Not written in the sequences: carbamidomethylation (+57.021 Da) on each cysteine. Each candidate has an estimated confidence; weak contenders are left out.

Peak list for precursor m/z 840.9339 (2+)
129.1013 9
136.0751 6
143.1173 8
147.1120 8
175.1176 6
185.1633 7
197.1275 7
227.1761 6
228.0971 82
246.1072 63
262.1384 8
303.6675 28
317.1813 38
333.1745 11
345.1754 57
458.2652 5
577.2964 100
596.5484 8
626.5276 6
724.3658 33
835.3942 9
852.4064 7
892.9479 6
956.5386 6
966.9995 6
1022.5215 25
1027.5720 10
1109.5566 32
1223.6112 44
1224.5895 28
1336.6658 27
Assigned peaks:
147.1120,y1
262.1384,y2
333.1745,y3
577.2964,y5
724.3658,y6
1022.5215,y9
1109.5566,y10
1223.6112,y11
1336.6658,y12
246.1072,b3
345.1754,b4
458.2652,b5
129.1013,y1-H2O
835.3942,y7-NH3
228.0971,b3-H2O
317.1813,a4
First choice: SSAVLNSGLQFPFADK
Match confidence: 0.50
Other candidates: SSAVINSGLQFPFADK, probability 0.50
The sequence fits with Ile and with Leu.

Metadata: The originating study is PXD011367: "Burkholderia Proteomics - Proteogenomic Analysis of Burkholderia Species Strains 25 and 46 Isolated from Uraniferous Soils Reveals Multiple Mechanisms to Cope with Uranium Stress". Derived from Burkholderia sp. H5.7(2011). Sample conditions: strain: SRS-46; genome: SAMN08567954; material: cells; treatment: untreated (no uranium); dose: 0 µM uranium; time: 1 day; medium: 4 M medium with 0.04% yeast extract. Digestion: trypsin. The experiment used Q Exactive as its mass spectrometer.